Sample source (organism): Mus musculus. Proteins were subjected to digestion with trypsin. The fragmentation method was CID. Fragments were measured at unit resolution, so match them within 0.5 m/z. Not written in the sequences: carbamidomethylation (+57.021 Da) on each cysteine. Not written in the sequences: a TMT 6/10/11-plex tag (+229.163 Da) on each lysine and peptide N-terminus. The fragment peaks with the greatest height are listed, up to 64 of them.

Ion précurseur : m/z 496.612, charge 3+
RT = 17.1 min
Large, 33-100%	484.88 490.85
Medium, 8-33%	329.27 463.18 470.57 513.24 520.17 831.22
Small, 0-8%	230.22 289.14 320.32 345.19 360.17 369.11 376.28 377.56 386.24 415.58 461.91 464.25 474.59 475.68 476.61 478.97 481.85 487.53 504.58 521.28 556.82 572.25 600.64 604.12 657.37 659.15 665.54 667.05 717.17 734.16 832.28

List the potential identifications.
#1 DTGTLNHGSK: 0.99

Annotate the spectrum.
y4 2+ or y7 3+ (329.27) | b1 (345.19) | y1 (376.28) | y5 2+ (386.24) | y2 (463.18) | y2 13C (464.25) | b7 2+ (484.88) | p-H2O 3+ (490.85) | b8 2+ (513.24) | y3 (520.17) | y3 13C (521.28) | b9 2+ (556.82) | y9 2+ (572.25) | b4 (604.12) | y4 (657.37) | b5 (717.17) | b6 (831.22) | b6 13C (832.28)

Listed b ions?
b1, b4, b5, b6, b7, b8 and b9.